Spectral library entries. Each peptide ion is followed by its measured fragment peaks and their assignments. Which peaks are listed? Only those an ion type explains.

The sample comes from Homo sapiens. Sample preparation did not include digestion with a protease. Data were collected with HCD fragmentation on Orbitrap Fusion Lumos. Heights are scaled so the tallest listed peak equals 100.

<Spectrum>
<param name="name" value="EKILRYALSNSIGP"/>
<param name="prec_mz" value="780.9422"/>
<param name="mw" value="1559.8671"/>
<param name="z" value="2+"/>
<mzs>116.070 136.076 173.092 202.082 240.134 271.103 286.176 289.114 315.167 371.227 585.834 594.837 629.350 638.356 640.412 685.893 686.395 694.896 695.394 723.409 846.520 874.510 987.597 1056.611 1074.622 1077.553 1171.654 1188.671 1190.660 1247.707 1257.695 1258.699 1275.703 1303.732 1360.793 1388.788 1389.791 1445.816 1446.818</mzs>
<intensities>34 17 100 10 14 7 9 6 5 6 7 9 32 35 5 8 10 5 9 8 5 10 27 5 9 5 5 16 6 10 20 21 27 6 29 33 39 14 14</intensities>
<ion>"y1" "Imm-Y" "y2" "internal SN" "b2-18" "internal SNS-18" "y3" "internal SNS" "internal LSN" "b3" "b10-18^2" "b10^2" "b11-18^2" "b11^2" "b5" "b12-18^2" "b12-18^2 13C" "b12^2" "b12^2 13C" "b13^2" "a7" "b7" "b8" "b9-18" "b9" "y10" "b10-17" "b10" "y11" "a11" "b11-18" "b11-18 13C" "b11" "y12" "a12" "b12" "b12 13C" "b13" "b13 13C"</ion>
</Spectrum>
Match probability: 98%